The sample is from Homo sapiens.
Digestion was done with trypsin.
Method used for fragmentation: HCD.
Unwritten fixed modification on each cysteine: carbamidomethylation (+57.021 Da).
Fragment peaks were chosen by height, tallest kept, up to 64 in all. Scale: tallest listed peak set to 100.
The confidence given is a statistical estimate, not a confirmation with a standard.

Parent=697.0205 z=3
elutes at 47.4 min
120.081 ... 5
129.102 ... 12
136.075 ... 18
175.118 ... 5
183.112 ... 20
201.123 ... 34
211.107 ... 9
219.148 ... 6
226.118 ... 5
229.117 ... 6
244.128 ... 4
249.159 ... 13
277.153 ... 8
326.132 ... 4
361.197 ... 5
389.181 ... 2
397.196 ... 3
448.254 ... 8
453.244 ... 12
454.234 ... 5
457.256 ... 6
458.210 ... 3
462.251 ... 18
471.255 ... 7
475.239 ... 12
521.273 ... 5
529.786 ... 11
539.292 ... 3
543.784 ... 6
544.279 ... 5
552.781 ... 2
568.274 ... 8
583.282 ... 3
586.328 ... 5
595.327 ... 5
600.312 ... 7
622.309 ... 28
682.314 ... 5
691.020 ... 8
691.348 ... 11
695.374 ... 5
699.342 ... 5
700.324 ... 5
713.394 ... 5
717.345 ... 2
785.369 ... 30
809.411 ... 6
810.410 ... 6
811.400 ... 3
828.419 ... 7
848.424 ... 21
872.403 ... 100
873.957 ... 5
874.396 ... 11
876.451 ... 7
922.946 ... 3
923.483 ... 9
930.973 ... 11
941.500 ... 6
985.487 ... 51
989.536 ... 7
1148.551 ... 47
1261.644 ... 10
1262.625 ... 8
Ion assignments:
| m/z | ion |
|---|---|
| 175.118 | y1+ |
| 361.197 | y2+ |
| 475.239 | y3+ |
| 622.309 | y4+ |
| 785.369 | y5+ |
| 872.403 | y6+ |
| 985.487 | y7+ |
| 1148.551 | y8+ |
| 1261.644 | y9+ |
| 695.374 | y10++ |
| 809.411 | y12++ |
| 930.973 | y14++ |
| 229.117 | b2+ |
| 700.324 | b6+ |
| 828.419 | b7+ |
| 941.500 | b8+ |
| 471.255 | b8++ |
| 552.781 | b9++ |
| 458.210 | y3-NH3+ |
| 211.107 | b2-H2O+ |
| 326.132 | b3-H2O+ |
| 568.274 | b5-H2O+ |
| 682.314 | b6-H2O+ |
| 810.410 | b7-H2O+ |
| 462.251 | b8-H2O++ |
| 543.784 | b9-H2O++ |
| 544.279 | b9-NH3++ |
| 201.123 | a2+ |
| 691.020 | precursor-H2O+++ |
| 691.348 | precursor-NH3+++ |
| 244.128 | int DK |
| 249.159 | int LY-CO |
| 277.153 | int LY |
| 120.081 | immonium F |
| 136.075 | immonium Y |
Proposed peptide: EVDKNNKLYLSYFNWR
Assignment confidence: very strong
Modified residues: none | Calculated mass: 2088.0429 Da | Precursor mass error: -1.5 ppm | Matched intensity: 71% | Neutral mass: 2088.040 Da